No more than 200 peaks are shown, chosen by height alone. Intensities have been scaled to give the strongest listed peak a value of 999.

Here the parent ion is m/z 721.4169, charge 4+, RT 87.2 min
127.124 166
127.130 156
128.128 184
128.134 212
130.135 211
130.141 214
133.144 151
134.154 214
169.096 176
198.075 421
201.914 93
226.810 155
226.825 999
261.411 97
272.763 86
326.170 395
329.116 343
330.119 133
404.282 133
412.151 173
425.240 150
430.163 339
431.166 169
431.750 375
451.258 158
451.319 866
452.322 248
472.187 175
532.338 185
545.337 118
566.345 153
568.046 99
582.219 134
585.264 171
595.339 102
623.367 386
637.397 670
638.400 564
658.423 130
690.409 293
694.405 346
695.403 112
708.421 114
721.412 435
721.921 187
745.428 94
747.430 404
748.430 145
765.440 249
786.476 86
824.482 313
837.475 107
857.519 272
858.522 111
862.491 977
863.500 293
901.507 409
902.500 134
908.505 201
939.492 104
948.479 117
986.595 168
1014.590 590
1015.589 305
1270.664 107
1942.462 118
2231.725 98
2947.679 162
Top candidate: (tmtpro)-VQSAGPGIPVEVLGLEAVPAAGDK(tmtpro) [high]
Molecular formula: C117[13C]14H218N28[15N]4O39 | Error: -0.9 ppm | Cleavages seen: 12 of 23 | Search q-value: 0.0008 | Taxon: Bdellovibrio bacteriovorus | Measured neutral mass: 2881.638 Da
Peak assignments: y1 at 451.319; y2 at 566.345; y3 at 623.367; y4 at 694.405; y5 at 765.440; y6 at 862.491; y6++ at 431.750; b1 at 404.282; b2 at 532.338; b4 at 690.409; b5 at 747.430; b7 at 901.507; b8 at 1014.590; a8 at 986.595; p++++ at 721.412; PA internal at 169.096; PVE internal at 326.170; PVEV internal at 425.240; PVEVLG internal at 595.339; reporter ion at 127.124; reporter ion at 127.130; reporter ion at 128.128; reporter ion at 128.134; reporter ion at 130.135; reporter ion at 130.141; reporter ion at 133.144; reporter ion at 134.154; y1 M+1 at 452.322; y4 M+1 at 695.403; b5 M+1 at 748.430; y6 M+1 at 863.500; b8 M+1 at 1015.589

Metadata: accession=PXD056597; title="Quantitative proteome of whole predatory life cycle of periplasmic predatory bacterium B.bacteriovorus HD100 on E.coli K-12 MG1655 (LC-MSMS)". The sample was obtained from Bdellovibrio bacteriovorus HD100. Conditions of this sample: strain: HD100 and K-12 MG1655; material: cell pellet; genotype: wild type; medium: Ca/HEPES buffer. Peptides were produced with trypsin as the protease. The measurements were made on Orbitrap Fusion Lumos.